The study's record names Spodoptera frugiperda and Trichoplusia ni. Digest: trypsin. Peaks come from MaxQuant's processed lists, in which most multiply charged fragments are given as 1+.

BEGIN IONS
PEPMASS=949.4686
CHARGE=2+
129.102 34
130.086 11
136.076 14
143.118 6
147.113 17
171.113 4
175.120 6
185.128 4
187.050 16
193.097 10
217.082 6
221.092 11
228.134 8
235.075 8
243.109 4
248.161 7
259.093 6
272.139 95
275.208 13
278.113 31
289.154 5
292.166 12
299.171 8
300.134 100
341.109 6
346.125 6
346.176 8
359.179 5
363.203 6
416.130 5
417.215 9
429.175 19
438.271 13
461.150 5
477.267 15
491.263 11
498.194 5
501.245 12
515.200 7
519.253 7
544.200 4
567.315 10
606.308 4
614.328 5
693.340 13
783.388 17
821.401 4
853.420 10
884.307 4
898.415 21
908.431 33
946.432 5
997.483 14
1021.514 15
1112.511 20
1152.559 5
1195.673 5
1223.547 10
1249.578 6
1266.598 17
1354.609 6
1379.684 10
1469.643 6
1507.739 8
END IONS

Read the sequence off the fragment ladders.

Precursor: m/z 949.4686; charge: 2+; neutral mass: 1896.923 Da.

y series, reading in from the C-terminus, initial value water plus a proton (19.018):
y1 147.113: +128.095 = K
y2 248.161: +101.048 = T
y4 477.267: +229.106 = a gap (could be Q + T, in either order)
y5 606.308: +129.041 = E
y6 693.340: +87.032 = S
y7 821.401: +128.061 = Q
y8 908.431: +87.030 = S
y9 1021.514: +113.083 = L/I
y10 1152.559: +131.045 = M
y11 1266.598: +114.039 = N
y12 1379.684: +113.086 = L/I
y ion 1507.739: +128.055 = a gap (could be Q, or A + G, in either order)
Gap from the last y ion to MH+: 390.19 = a gap, left open

b ions, from the N-terminus, starting at a proton (1.007):
b2 221.092: +220.085 = a gap (could be G + Y, in either order)
b3 278.113: +57.021 = G
b ion 519.253: +241.140 = a gap (could be L/I + Q, in either order)

Across the two ladders, b 278.113 to the complement of y 1507.739: 113.09 = L/I

These singly charged ions give only part of the sequence: <220.085>GL<128.055>LNMLSQSE<229.106>TK. Read L as L or I.

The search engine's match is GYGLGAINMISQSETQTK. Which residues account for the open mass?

220.085 Da is GY, whose residues add up to 220.085.
128.055 Da is GA, whose residues add up to 128.059.
229.106 Da is TQ, whose residues add up to 229.106.
Its calculated mass is 1896.925 Da, and the precursor gives 1896.923.

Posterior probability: 99%
Matched peaks: 129.102: y1-H2O; 130.086: y1-NH3; 136.076: imm. Y; 147.113: y1; 193.097: a2; 221.092: b2; 228.134: GLG internal; 248.161: y2; 278.113: b3; 299.171: AIN internal; 477.267: y4; 491.263: a6; 501.245: b6-H2O; 519.253: b6; 606.308: y5; 614.328: b7-H2O; 693.340: y6; 821.401: y7; 908.431: y8; 1021.514: y9; 1152.559: y10; 1249.578: y11-NH3; 1266.598: y11; 1379.684: y12; 1507.739: y14